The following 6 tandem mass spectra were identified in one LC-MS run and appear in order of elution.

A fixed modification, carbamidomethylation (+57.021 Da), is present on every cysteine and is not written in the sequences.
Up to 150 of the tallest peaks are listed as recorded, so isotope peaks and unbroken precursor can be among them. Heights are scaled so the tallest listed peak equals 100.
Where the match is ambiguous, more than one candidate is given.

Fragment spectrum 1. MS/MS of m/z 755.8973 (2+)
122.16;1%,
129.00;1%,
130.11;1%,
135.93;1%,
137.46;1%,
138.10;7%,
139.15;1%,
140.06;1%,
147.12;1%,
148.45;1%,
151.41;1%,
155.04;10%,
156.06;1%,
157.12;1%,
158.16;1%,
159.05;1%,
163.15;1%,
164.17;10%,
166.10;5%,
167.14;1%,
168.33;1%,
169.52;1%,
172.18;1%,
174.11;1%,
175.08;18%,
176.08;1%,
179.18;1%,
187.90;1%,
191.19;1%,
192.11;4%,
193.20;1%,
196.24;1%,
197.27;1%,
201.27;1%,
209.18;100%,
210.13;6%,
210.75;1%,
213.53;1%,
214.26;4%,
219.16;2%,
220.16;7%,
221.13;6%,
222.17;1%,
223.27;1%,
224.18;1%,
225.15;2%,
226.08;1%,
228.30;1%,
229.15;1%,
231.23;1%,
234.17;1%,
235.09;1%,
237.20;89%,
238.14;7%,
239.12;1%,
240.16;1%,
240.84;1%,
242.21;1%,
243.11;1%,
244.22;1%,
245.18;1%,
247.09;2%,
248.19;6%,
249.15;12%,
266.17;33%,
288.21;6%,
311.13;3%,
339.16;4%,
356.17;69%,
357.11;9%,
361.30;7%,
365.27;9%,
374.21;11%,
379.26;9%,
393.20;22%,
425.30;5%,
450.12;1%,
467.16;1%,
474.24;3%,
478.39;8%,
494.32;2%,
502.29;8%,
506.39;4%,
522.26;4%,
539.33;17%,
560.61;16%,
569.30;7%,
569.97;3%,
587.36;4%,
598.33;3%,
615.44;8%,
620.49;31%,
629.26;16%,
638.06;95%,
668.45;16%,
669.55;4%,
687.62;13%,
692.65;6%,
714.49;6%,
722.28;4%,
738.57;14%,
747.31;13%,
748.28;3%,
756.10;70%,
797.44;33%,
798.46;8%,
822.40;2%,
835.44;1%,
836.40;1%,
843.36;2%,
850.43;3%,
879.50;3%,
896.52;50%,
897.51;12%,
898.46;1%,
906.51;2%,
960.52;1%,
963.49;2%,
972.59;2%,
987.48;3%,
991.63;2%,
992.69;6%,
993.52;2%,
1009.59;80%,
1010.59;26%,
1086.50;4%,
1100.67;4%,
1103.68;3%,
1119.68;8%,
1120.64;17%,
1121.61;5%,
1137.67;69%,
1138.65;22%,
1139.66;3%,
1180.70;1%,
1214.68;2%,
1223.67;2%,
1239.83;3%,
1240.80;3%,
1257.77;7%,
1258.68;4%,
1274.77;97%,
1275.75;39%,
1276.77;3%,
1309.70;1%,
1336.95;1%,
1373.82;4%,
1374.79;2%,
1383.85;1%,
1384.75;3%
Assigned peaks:
209.18 a2
1274.77 y10
638.06 y10++
237.20 b2
1009.59 y8
1137.67 y9
356.17 b3-H2O
896.52 y7
1275.75 y10 isotope
797.44 y6
1010.59 y8 isotope
1138.65 y9 isotope
175.08 y1
1120.64 y9-NH3
539.33 y4
560.61 y9-H2O++
668.45 y5
687.62 y11++
897.51 y7 isotope
374.21 b3
357.11 b3-H2O isotope
1119.68 y9-H2O
502.29 b4
615.44 b5
798.46 y6 isotope
1257.77 y10-NH3
288.21 y2
714.49 b6
1121.61 y9-NH3 isotope
425.30 y3
1373.82 y11
1258.68 y10-NH3 isotope
669.55 y5 isotope
1086.50 b9
522.26 y4-NH3
587.36 a5
879.50 y7-NH3
474.24 a4
598.33 b5-NH3
843.36 b7
1374.79 y11 isotope
Candidate peptides:
#1 HVHQLVEENHLR, probability 99%

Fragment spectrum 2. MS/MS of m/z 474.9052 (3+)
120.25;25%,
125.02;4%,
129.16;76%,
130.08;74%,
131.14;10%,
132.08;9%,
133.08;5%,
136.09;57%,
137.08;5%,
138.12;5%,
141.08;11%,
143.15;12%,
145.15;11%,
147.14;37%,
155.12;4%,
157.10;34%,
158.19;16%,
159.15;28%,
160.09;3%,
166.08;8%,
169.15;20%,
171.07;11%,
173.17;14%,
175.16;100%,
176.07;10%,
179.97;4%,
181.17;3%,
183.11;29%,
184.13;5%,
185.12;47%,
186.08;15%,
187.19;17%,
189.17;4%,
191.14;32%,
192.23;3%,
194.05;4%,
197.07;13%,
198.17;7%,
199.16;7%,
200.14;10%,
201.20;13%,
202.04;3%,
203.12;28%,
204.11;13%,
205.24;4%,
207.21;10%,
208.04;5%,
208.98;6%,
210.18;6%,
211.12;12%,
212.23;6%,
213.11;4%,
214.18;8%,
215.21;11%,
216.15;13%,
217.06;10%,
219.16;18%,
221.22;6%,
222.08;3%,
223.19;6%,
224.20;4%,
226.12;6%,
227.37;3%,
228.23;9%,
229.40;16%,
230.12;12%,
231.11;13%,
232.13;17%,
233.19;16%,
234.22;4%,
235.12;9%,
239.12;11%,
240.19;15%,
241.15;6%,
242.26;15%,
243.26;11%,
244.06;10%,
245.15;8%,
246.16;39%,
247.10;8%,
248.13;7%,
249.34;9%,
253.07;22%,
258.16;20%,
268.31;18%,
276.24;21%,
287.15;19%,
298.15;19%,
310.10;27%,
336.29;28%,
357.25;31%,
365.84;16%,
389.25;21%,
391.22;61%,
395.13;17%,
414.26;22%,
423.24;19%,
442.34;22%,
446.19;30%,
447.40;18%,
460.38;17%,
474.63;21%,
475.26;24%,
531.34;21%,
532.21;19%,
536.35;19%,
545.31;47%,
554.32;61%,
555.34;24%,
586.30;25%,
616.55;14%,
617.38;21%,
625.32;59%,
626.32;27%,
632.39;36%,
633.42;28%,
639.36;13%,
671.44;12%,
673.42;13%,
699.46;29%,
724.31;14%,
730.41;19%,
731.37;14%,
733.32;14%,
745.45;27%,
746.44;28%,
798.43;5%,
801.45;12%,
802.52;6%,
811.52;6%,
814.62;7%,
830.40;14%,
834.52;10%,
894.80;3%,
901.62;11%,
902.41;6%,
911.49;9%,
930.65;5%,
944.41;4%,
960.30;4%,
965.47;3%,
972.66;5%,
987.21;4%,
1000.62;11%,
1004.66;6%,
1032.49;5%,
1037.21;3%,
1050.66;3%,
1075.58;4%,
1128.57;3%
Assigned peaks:
175.16 y1
391.22 y3
554.32 y4
625.32 y5
136.09 immonium Y
157.10 y1-H2O
699.46 b6
626.32 y5 isotope
586.30 b5
555.34 y4 isotope
414.26 b3
287.15 y2-NH3
724.31 y6
798.43 b7
1032.49 b9
1128.57 y10-H2O
Candidate peptides:
#1 YLHDGIVAYSER, probability 99%

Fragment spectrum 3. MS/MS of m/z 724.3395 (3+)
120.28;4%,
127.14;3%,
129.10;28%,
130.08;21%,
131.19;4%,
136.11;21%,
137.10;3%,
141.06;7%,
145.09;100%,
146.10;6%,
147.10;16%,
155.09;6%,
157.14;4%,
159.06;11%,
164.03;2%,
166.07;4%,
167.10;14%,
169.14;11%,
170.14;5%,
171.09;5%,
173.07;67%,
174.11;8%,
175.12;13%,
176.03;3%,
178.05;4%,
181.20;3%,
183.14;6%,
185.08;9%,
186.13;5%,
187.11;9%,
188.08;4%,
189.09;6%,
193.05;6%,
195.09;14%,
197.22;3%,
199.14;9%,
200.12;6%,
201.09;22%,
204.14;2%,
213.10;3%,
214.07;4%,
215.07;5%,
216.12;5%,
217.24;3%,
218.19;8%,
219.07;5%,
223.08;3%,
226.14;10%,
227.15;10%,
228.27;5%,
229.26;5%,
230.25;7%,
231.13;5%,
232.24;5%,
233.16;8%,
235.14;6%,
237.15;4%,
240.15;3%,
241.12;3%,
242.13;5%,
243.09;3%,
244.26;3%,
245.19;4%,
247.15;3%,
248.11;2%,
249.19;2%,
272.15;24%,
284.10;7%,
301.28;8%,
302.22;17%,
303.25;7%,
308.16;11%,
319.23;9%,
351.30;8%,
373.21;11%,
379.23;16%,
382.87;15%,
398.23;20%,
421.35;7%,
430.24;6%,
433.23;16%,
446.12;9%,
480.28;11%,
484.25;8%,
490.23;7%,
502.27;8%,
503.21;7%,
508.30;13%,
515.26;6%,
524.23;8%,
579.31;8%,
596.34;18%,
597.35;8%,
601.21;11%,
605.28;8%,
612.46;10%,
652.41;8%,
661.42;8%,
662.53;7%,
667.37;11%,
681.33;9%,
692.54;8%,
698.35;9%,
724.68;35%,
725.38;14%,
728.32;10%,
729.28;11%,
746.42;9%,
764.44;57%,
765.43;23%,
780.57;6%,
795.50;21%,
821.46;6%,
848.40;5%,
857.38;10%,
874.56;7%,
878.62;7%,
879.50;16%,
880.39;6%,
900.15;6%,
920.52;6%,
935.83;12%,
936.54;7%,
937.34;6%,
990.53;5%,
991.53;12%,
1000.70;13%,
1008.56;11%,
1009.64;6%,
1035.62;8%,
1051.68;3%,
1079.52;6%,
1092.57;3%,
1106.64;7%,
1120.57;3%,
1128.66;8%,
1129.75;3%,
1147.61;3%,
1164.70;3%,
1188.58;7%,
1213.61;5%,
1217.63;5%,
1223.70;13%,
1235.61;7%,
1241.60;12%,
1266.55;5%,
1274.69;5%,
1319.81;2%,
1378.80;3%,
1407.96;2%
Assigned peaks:
145.09 a2
173.07 b2
764.44 y7
129.10 y1-H2O
765.43 y7 isotope
136.11 immonium Y
596.34 y5
302.22 b3 or y3-NH3
433.23 y4
147.10 y1
879.50 y8
382.87 y7++
935.83 y17++
667.37 y6
1008.56 y9
373.21 b4
159.06 immonium W
319.23 y3
746.42 y13++ or y7-H2O
597.35 y5 isotope
218.19 y2
1035.62 y19++
579.31 y5-NH3
155.09 b2-H2O
1079.52 y10
880.39 y8 isotope
1009.64 y9 isotope
990.53 y9-H2O
1092.57 b10
Candidate peptides:
#1 TAEAIGHPEWAEDPAYNTAK, probability 99%

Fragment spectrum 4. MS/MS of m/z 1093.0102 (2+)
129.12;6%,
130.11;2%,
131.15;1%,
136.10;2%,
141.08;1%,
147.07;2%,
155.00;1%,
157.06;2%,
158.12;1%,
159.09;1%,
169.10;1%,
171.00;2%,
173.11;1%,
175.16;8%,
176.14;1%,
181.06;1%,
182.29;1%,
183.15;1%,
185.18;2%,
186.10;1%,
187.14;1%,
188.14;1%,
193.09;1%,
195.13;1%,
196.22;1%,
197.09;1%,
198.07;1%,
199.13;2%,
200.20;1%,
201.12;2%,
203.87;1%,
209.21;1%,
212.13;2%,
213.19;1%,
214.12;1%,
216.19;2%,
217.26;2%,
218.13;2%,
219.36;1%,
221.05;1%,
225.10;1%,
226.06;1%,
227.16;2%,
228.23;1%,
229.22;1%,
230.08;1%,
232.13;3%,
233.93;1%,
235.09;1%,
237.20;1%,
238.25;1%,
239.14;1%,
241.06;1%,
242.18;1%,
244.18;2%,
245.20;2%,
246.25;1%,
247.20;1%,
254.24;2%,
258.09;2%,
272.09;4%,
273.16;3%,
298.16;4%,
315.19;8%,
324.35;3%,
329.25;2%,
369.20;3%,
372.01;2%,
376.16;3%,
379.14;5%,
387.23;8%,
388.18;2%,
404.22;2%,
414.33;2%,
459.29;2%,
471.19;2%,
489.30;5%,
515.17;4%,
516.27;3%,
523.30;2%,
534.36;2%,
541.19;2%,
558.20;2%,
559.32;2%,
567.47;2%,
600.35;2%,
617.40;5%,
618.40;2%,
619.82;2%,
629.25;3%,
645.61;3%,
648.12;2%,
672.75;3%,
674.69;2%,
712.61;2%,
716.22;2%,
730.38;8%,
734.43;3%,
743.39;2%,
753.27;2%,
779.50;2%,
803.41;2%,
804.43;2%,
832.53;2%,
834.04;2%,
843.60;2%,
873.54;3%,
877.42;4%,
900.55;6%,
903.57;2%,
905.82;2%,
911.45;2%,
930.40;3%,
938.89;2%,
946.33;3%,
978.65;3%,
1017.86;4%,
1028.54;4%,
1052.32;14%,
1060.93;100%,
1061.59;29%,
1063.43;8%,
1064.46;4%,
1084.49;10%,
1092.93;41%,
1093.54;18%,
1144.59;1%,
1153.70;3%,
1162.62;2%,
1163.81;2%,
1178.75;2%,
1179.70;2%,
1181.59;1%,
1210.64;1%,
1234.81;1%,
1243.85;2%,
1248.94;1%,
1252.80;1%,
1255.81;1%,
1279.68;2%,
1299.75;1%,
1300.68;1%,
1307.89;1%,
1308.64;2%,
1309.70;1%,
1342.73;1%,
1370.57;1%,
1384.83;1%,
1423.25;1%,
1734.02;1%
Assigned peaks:
730.38 a6
129.12 y1-H2O
617.40 a5
489.30 a4
515.17 y5
629.25 y6
329.25 y3-H2O
218.13 y2
1162.62 y10
201.12 y2-NH3
1163.81 y10 isotope
Candidate peptides:
#1 ICNEQLQHWFEANPAEAK, probability 90%

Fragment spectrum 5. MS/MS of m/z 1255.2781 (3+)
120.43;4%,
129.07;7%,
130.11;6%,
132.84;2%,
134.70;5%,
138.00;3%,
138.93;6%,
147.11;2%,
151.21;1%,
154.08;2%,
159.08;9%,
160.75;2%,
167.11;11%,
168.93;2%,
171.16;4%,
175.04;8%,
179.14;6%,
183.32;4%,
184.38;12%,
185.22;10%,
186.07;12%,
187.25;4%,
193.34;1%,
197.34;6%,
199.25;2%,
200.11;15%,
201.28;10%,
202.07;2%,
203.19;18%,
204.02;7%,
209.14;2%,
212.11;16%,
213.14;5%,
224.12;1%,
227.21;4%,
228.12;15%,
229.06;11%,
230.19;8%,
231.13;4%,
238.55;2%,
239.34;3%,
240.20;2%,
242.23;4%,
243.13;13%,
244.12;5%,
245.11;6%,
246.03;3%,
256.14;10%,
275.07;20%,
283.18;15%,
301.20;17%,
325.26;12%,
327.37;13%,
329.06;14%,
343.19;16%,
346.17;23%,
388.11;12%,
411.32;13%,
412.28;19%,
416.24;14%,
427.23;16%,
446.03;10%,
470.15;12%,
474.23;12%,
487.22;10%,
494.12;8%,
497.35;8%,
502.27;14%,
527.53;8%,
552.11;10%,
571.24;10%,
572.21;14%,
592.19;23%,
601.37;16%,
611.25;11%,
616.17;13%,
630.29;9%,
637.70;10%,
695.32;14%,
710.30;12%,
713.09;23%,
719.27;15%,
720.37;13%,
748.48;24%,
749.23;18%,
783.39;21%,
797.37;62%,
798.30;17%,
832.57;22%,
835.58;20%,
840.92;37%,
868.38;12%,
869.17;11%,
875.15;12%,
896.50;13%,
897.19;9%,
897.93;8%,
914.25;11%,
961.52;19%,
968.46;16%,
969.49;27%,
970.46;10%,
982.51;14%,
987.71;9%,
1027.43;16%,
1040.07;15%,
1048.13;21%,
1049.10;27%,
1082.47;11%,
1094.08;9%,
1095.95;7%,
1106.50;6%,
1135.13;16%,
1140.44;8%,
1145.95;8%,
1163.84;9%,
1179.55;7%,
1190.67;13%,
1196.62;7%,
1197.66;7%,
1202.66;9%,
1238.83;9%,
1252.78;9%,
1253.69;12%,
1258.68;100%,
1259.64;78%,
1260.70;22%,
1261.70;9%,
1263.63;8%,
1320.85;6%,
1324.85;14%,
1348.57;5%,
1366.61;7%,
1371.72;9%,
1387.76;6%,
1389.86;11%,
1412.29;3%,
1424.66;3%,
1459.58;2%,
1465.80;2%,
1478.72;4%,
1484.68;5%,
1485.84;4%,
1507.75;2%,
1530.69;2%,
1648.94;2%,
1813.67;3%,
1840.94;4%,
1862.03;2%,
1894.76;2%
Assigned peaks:
1258.68 y11
1259.64 y11 isotope
748.48 b14++
346.17 b3
713.09 b13++
832.57 y7
1048.13 b19++
835.58 y15++
961.52 y8
203.19 a2
1027.43 b10-H2O
343.19 y3
1135.13 y20++
427.23 y4-NH3
228.12 y2-H2O
719.27 y6
474.23 b5
571.24 b6-NH3
159.08 immonium W
897.93 b17++
175.04 y1
1387.76 y12
1478.72 b14-NH3
231.13 b2
1424.66 b13
Candidate peptides:
#1 TEDGANITKDHIEAIANWDPNAEPSIEIQFTPAR, probability 90%

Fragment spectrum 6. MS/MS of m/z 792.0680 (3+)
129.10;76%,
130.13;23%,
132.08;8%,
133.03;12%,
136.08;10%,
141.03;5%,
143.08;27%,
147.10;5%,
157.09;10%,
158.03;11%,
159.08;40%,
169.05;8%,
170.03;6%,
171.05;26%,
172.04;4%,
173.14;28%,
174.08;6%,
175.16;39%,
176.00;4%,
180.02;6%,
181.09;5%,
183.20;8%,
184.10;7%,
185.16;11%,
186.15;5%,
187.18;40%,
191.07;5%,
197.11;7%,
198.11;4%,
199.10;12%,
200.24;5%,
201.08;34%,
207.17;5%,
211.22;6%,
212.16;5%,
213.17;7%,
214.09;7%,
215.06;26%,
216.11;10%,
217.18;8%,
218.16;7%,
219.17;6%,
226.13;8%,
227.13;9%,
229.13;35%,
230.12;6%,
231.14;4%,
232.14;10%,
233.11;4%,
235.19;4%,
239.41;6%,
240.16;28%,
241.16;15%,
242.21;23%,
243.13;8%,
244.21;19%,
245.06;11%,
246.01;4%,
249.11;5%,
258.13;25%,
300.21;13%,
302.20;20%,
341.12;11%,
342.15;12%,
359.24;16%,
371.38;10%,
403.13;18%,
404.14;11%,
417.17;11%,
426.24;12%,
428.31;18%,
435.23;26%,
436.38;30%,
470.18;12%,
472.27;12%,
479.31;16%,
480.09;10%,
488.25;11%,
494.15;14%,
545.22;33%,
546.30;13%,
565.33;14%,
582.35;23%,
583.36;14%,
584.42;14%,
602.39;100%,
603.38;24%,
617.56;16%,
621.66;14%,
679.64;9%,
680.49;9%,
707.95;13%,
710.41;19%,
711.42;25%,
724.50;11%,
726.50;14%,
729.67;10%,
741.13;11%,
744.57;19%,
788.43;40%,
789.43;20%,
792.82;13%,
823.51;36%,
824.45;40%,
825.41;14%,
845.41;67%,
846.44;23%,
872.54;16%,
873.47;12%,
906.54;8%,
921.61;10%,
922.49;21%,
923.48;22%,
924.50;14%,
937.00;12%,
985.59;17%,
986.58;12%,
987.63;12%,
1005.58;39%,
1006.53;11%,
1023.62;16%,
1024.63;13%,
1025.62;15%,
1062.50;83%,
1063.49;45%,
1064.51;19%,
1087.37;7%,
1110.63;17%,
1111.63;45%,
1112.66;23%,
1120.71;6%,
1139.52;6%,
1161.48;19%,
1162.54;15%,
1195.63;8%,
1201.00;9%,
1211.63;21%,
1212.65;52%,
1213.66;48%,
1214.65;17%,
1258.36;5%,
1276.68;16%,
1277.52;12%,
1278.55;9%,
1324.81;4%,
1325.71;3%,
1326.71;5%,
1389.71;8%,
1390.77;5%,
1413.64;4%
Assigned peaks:
602.39 y6
1062.50 y10
845.41 y8
1063.49 y10 isotope
788.43 y7
159.08 immonium W
1005.58 y9
175.16 y1
229.13 b2
201.08 a2
545.22 y5
603.38 y6 isotope
846.44 y8 isotope
789.43 y7 isotope
1161.48 y11
985.59 b9
1276.68 y12
872.54 b8
1162.54 y11 isotope
546.30 y5 isotope
986.58 b9 isotope
1277.52 y12 isotope
342.15 b3
488.25 y4
1006.53 y9 isotope
417.17 y3
157.09 y1-H2O
1389.71 y13
1195.63 b11-H2O
211.22 b2-H2O
1390.77 y13 isotope
Candidate peptides:
#1 LDLKPGM[Oxidation]TLLDVGCGWGGALER, probability 99%

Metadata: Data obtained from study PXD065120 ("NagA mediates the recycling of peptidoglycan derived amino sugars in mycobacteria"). Biological source: Mycolicibacterium smegmatis. Conditions of this sample: material: whole cells; medium: Middlebrook 7H9; time: mid-exponential phase (OD600 0.8); genotype: wild type. Digested with trypsin. The peptides were measured on Orbitrap Fusion. The fragment scans are low resolution (about ±0.5 m/z).